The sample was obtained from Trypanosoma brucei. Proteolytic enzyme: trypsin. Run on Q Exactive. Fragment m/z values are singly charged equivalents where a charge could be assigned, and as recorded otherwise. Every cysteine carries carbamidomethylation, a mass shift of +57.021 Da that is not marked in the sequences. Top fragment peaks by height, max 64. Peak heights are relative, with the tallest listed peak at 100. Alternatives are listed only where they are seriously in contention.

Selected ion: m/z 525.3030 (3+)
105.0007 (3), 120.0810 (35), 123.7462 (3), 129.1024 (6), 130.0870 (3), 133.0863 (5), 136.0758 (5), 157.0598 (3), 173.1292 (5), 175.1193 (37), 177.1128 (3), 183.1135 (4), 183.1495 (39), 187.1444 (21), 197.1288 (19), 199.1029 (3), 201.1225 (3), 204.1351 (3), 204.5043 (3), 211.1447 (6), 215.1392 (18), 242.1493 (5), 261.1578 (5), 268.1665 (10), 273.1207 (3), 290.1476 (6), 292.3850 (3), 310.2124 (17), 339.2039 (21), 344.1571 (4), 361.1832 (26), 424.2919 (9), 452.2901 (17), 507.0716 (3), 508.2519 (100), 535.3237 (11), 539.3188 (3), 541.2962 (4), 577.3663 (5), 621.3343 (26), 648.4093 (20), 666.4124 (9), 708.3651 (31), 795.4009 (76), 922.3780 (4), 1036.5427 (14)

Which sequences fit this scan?
1. ITIPIGAISSLFADR [99%]

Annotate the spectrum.
120.0810 = F immonium; 173.1292 = int IS-CO; 175.1193 = y1; 183.1135 = int IS-H2O; 183.1495 = int IP-CO; 187.1444 = a2; 197.1288 = b2-H2O; 201.1225 = int IS; 211.1447 = int IP; 215.1392 = b2; 242.1493 = int IGA; 261.1578 = int LF; 268.1665 = int PIG; 273.1207 = y2-NH3; 290.1476 = y2; 310.2124 = b3-H2O; 339.2039 = int PIGA; 344.1571 = y3-NH3; 361.1832 = y3; 452.2901 = int PIGAI; 508.2519 = y4; 539.3188 = int PIGAIS; 577.3663 = b6-H2O; 621.3343 = y5; 648.4093 = b7-H2O; 666.4124 = b7; 708.3651 = y6; 795.4009 = y7; 1036.5427 = y10

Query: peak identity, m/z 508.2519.
The signal at m/z 508.2519 is annotated y4: the last 4 residues (FADR), charge 1+.